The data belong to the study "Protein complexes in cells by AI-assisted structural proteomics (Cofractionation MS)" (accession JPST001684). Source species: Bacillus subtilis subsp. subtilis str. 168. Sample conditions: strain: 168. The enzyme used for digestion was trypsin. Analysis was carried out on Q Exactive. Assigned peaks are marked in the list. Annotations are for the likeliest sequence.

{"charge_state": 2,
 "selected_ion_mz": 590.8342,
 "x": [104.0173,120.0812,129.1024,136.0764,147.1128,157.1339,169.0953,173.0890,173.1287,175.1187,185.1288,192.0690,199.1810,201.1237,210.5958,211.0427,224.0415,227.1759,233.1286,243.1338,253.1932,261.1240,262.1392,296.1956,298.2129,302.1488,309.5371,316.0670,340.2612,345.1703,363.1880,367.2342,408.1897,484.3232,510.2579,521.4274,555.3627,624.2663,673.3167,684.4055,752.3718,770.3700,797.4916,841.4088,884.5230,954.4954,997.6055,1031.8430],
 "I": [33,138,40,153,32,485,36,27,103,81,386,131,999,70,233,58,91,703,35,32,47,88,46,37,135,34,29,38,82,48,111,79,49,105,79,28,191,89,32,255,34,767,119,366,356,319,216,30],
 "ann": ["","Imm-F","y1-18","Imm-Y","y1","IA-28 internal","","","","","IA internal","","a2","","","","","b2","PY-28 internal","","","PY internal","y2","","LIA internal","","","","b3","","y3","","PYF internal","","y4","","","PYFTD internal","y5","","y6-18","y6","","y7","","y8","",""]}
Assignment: LLIAPYFTDK (0.99)
PTMs: none
Formula: C58H89N11O15
Monoisotopic mass: 1179.6540 Da
Precursor mass error: -0.1 ppm
Share of listed intensity explained: 67%
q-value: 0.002
Taxon: Bacillus subtilis
Cleavage: one end was not made by the enzyme
Order not fixed by the main ion series: none